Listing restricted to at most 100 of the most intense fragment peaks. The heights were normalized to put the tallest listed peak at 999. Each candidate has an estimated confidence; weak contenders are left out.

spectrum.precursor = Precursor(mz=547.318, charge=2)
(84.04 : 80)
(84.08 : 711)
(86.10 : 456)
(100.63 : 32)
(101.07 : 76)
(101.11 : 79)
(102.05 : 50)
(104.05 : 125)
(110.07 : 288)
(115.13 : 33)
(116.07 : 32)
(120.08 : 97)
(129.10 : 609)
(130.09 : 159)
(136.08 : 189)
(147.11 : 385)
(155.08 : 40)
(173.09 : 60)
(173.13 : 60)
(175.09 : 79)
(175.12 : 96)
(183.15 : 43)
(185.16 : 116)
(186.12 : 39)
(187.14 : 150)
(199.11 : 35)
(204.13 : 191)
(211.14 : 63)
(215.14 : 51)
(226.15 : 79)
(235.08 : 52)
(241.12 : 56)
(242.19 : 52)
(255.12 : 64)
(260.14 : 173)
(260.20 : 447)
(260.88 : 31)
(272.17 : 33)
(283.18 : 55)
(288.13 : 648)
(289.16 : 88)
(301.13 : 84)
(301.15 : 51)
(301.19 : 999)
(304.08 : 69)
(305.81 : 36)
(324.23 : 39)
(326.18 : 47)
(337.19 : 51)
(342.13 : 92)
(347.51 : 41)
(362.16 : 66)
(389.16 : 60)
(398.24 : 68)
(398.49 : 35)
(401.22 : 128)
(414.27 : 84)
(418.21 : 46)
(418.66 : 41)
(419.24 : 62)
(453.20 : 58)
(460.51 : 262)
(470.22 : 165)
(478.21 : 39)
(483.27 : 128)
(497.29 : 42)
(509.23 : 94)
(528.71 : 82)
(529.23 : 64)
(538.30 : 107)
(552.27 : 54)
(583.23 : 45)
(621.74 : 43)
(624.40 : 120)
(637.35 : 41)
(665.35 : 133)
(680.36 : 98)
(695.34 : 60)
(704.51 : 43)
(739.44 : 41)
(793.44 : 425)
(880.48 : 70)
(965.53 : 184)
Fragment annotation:
147.11,y1
204.13,y2
301.19,y3
414.27,y4
624.40,y6
739.44,y7
965.53,y9
483.27,y9 2+
226.15,b2
470.22,b4
680.36,b6
793.44,b7
129.10,y1-H2O
130.09,y1-NH3
186.12,y2-H2O
283.18,y3-H2O
337.19,b3-H2O
453.20,b4-NH3
101.11,a1
538.30,p-H2O 2+
324.23,internal PIL
342.13,internal PED
552.27,internal PEDPI
665.35,internal PEDPIL
84.04,imm. E-H2O
84.08,imm. K-NH3
86.10,imm. L/I
102.05,imm. E
Top hit: KPEDPILPGK
Estimated probability: 99%
PTMs: none
Molecular formula: C50H84N12O15
Measured neutral mass: 1092.621 Da

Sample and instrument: This sample is of Maribacter sp. MAR_2009_72 origin. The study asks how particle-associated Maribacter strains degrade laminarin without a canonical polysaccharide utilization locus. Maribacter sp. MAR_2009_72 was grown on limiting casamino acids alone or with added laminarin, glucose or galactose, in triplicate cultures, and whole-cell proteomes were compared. Recorded for this sample: strain: MAR_2009_72 (DSM 29384); material: cells; medium: HaHa_100V with 0.3 g/L casamino acids; treatment: galactose; dose: 2 g/L; time: harvest at OD600 0.25. Proteins were cut into peptides with trypsin. Instrument: Q Exactive HF; fragmentation: HCD.